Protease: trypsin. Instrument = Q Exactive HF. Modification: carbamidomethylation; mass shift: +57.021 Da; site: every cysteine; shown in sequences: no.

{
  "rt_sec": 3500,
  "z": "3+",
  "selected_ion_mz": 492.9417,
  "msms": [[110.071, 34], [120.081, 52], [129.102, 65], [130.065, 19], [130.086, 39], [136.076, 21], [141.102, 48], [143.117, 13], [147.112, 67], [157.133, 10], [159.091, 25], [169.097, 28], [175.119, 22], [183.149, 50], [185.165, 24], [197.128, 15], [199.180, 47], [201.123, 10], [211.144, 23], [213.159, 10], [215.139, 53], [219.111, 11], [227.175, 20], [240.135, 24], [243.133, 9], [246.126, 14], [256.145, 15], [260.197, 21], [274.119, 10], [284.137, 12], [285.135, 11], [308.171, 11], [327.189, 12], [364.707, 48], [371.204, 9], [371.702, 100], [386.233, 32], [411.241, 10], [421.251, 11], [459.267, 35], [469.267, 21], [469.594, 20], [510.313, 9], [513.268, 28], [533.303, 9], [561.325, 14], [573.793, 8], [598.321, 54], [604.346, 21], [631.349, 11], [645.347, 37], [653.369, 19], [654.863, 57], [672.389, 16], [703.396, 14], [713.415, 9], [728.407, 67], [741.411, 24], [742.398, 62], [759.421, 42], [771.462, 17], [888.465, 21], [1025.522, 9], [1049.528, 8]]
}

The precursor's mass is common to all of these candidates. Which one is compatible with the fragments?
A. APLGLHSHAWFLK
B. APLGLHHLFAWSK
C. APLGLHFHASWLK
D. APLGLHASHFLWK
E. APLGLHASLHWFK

Answer C: APLGLHFHASWLK. b and y ions with a match: 9 for A, 8 for B, 13 for C, 8 for D and 8 for E.

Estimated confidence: confident, 99%
Interpreted peaks:
147.112 → y1
260.197 → y2
533.303 → y4
604.346 → y5
741.411 → y6
371.204 → y6²⁺
888.465 → y7
1025.522 → y8
513.268 → y8²⁺
598.321 → y10²⁺
654.863 → y11²⁺
703.396 → y12²⁺
169.097 → b2
129.102 → y1-H2O
130.086 → y1-NH3
141.102 → a2
308.171 → internal-GLH
110.071 → imm(H)
120.081 → imm(F)
159.091 → imm(W)